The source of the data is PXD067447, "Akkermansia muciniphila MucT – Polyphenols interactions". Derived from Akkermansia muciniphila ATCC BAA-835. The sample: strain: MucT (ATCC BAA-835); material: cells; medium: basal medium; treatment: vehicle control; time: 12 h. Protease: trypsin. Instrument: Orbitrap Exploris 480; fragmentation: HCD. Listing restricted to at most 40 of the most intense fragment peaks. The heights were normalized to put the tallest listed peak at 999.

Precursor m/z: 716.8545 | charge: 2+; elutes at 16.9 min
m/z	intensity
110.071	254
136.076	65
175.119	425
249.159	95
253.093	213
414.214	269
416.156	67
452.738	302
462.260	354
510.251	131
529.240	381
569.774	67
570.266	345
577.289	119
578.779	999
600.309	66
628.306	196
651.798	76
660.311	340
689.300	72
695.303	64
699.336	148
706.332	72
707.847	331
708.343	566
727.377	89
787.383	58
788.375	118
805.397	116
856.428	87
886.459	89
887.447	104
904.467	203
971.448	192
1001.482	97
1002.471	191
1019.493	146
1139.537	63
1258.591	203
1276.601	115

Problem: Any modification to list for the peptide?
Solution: No, none.

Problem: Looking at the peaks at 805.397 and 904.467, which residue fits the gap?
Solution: Peak-to-peak difference 99.070; matches valine (V), residue mass 99.068.

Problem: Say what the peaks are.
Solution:
* 110.071 = H immonium
* 136.076 = Y immonium
* 175.119 = y1
* 249.159 = a2
* 253.093 = int. HD
* 414.214 = b3
* 416.156 = int. YHD
* 452.738 = y7++
* 462.260 = y3
* 510.251 = y8++
* 529.240 = b4
* 569.774 = y9-H2O++
* 570.266 = y9-NH3++
* 577.289 = y4
* 578.779 = y9++
* 628.306 = b5
* 651.798 = y10-NH3++
* 660.311 = y10++
* 689.300 = y5-NH3
* 706.332 = y5
* 707.847 = p-H2O++
* 708.343 = p-NH3++
* 727.377 = b6
* 787.383 = y6-H2O
* 788.375 = y6-NH3
* 805.397 = y6
* 856.428 = b7
* 886.459 = y7-H2O
* 887.447 = y7-NH3
* 904.467 = y7
* 971.448 = b8
* 1001.482 = y8-H2O
* 1002.471 = y8-NH3
* 1019.493 = y8
* 1258.591 = b10

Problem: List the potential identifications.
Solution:
- LYHDVVEDMRR (prob. 0.99)

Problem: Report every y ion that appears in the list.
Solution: y1, y3, y4, y5, y6, y7, y8, y9 and y10.

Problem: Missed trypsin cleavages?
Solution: Cleavage did not occur after R10; the total is 1.

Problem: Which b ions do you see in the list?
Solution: b3, b4, b5, b6, b7, b8 and b10.

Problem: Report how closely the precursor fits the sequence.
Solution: The expected m/z is 716.8537, making the error +1.1 ppm.